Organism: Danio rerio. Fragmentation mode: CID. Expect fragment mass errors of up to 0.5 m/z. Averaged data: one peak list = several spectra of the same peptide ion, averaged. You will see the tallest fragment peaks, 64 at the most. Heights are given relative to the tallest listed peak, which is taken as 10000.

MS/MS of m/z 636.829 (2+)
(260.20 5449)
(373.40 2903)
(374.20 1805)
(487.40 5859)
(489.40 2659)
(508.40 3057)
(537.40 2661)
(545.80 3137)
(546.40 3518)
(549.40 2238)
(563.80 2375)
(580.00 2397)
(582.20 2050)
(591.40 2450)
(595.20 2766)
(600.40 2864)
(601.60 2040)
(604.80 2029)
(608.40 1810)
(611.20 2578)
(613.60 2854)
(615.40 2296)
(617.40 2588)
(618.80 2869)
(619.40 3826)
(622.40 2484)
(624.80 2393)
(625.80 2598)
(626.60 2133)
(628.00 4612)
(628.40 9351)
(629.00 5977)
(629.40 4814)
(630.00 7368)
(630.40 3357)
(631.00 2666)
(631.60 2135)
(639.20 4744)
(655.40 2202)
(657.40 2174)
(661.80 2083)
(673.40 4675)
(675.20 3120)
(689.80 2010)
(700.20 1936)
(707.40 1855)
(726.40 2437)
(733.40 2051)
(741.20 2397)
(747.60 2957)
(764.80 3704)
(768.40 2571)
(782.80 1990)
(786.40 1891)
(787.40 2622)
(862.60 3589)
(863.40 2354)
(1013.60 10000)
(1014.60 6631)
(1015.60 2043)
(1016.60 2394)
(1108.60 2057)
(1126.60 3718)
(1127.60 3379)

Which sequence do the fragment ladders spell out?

The precursor at m/z 636.829 with charge 2+ has a neutral mass of 1271.643 Da.

Start at 19.018 (water plus a proton) and follow the y series from the C-terminus:
y2 260.20: +241.18 = a gap that could be K/Q + L/I
y3 373.40: +113.20 = L/I
y4 487.40: +114.00 = N
y5 600.40: +113.00 = L/I
y6 747.60: +147.20 = perhaps F, or M(+15.99)
y7 862.60: +115.00 = D
From the last y ion to the whole peptide (MH+): 410.05 = a gap of unknown composition

b ladder (N-terminus first), start = proton (1.007):
b? 673.40: +672.39 = a gap of unknown composition
b? 786.40: +113.00 = L/I
b? 1013.60: +227.20 = a gap that could be A + R, or K/Q + V, or L/I + N
b? 1126.60: +113.00 = L/I
Remainder from the last b ion to MH+ minus water: 128.04 = K/Q

Reading, N- to C-terminus: (410.05 Da)D(147.20 Da)LNLL(K/Q) (unresolved stretches are given as masses). Each L may be isoleucine.

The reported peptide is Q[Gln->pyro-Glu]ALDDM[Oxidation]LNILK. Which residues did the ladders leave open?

Gap 410.05 -> Q[Gln->pyro-Glu]ALD (410.180)
Gap 147.20 -> M[Oxidation] (147.035)
The whole peptide comes to 1271.643 Da, against 1271.643 measured.

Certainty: confident
Assigned peaks: 1013.60 b9, 1014.60 b9 isotope, 487.40 y4, 260.20 y2, 673.40 b6, 628.00 p-H2O++, 1126.60 b10, 862.60 y7, 545.80 y9++, 747.60 y6, 373.40 y3, 600.40 y5, 489.40 y8++, 768.40 b7-H2O, 863.40 y7 isotope, 655.40 b6-H2O, 1108.60 b10-H2O, 786.40 b7